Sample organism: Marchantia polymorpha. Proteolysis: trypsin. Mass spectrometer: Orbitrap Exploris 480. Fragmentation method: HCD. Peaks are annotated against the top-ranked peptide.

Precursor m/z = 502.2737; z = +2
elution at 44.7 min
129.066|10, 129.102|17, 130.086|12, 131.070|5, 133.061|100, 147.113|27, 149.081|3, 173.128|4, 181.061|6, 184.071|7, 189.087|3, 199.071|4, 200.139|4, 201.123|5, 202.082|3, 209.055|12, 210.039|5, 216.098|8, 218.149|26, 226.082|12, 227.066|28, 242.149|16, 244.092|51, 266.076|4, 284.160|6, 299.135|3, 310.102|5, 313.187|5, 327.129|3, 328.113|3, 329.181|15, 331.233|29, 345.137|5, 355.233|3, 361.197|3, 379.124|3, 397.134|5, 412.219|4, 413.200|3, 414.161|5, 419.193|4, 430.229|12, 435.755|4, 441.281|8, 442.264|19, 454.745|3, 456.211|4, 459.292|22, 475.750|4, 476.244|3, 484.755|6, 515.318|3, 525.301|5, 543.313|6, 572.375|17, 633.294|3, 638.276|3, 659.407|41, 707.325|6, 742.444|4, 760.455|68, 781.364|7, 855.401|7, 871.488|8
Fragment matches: y1 +K (147.113), y2 +A (218.149), y3 +L (331.233), y4 +Q (459.292), y5 +I (572.375), y6 +S (659.407), y7 +T (760.455), b2 +DQ (244.092), b3 +T (345.137), y1-H2O (129.102), y1-NH3 (130.086), y2-H2O (200.139), y2-NH3 (201.123), y4-H2O (441.281), y4-NH3 (442.264), y7-H2O (742.444), y8-NH3 (871.488), y8-H2O²⁺ (435.755), b2-H2O (226.082), b2-NH3 (227.066), b3-H2O (327.129), b3-NH3 (328.113), b4-H2O (414.161), a2 (216.098), TS internal (189.087), IQ internal (242.149), QLA internal (313.187), SIQ internal (329.181), IQL internal (355.233), QTSI internal (430.229)
Candidates, best first:
#1 DQTSIQLAK	very strong, 99%
Chemical formula: C42H74N12O16
Mass error: -1.7 ppm
Bonds covered: 7 of 8
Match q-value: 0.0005